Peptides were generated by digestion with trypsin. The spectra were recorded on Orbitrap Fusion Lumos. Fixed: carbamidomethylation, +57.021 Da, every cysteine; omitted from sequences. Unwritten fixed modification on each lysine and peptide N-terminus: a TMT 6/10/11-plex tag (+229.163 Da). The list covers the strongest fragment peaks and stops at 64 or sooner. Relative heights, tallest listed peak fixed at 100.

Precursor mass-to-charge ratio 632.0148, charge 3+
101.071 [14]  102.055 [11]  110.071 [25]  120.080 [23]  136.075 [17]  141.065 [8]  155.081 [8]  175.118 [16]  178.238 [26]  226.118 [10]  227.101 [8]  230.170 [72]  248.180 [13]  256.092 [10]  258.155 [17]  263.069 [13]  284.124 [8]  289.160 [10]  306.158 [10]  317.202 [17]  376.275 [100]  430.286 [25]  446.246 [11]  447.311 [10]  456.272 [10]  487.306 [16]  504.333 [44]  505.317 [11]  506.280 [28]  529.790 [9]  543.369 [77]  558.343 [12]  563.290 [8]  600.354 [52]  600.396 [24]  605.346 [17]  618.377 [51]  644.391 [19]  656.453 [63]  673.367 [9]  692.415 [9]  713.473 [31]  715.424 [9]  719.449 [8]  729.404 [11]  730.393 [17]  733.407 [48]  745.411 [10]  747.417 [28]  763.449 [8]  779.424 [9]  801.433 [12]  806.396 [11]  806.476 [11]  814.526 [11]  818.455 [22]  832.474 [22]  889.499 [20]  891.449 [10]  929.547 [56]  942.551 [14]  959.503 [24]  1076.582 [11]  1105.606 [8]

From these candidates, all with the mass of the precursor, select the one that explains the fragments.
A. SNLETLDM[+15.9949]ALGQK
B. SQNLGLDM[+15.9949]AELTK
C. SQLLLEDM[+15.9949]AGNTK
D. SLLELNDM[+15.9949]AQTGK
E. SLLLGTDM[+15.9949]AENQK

The answer is E, SLLLGTDM[+15.9949]AENQK.

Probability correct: 0.99
Fragment matches: 376.275 (y(1)), 543.369 (b(3)), 230.170 (cleaved tag), 656.453 (b(4)), 929.547 (b(7)), 618.377 (y(3)), 504.333 (y(2)), 713.473 (b(5)), 747.417 (y(4)), 430.286 (b(2)), 818.455 (y(5)), 730.393 (y(4)-NH3), 317.202 (b(1)), 487.306 (y(2)-NH3), 101.071 (Q immonium), 263.069 (int(DM[+15.9949])), 801.433 (y(5)-NH3), 729.404 (y(4)-H2O), 814.526 (b(6)), 1076.582 (b(8)), 102.055 (E immonium)